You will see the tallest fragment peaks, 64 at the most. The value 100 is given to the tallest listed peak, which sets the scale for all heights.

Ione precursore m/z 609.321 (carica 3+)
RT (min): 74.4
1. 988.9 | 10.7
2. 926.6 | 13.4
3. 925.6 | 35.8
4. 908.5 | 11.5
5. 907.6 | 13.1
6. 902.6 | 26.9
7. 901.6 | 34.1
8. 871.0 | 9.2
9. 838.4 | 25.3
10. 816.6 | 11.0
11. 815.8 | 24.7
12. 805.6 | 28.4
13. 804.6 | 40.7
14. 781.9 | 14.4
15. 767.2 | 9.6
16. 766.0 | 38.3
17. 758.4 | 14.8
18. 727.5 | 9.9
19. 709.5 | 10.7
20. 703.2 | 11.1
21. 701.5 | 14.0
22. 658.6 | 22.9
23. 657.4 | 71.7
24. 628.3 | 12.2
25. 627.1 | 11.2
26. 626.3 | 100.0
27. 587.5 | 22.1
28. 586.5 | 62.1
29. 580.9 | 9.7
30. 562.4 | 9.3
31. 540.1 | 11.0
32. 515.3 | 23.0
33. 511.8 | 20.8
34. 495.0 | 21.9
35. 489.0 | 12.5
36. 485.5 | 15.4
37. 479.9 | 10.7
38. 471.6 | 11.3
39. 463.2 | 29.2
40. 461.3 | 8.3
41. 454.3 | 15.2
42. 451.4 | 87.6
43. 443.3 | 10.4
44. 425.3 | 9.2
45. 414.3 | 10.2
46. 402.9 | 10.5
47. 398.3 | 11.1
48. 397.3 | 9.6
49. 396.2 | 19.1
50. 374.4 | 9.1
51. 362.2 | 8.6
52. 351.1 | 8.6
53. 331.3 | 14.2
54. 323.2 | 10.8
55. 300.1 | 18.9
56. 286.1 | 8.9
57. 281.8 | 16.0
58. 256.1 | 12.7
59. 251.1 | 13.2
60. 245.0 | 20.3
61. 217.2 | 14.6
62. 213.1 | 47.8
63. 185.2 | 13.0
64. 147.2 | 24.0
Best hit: ERQPDPDSPFAALAALK
Posterior probability: 99%
Elemental formula: C81H128N22O26
Explained intensity: 50%
Bonds covered: 12 of 16
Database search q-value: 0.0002
Protein match: Helicase (KEC54_25305, A0AAX3WGI2)
Position in protein: 1109-1125
Protein's organism: Methylorubrum extorquens
Precursor neutral mass: 1824.941 Da
Order taken from the database: E1-R2, P4-D5, L13-A14, A15-L16
What each peak is: b(5) (626.3), y(9)^2 (451.4), y(7) (657.4), y(6) (586.5), y(8) (804.6), y(9) (901.6), b(8)^2 (463.2), b(7) (838.4), y(1) (147.2), y(5) (515.3), y(6) isotope (587.5), y(10)^2 (495.0), b(9)^2 (511.8), b(3)-18 (396.2), b(8)-18^2 (454.3), y(3) (331.3), b(5) isotope (627.1), y(8)^2 (402.9), b(3) (414.3), b(2) (286.1), b(6)^2 (362.2)

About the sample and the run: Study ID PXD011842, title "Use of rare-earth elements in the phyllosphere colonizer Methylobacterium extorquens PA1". The biological source of the sample is Methylorubrum extorquens PA1. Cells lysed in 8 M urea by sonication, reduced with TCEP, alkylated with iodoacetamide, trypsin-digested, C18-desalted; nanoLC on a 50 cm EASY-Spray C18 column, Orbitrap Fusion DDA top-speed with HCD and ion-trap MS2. Recorded for this sample: strain: PA1; material: bacterial cells. The protease here was trypsin. Instrument: Orbitrap Fusion (fragmentation by HCD). Low-resolution MS/MS; allow 0.5 m/z on fragment masses.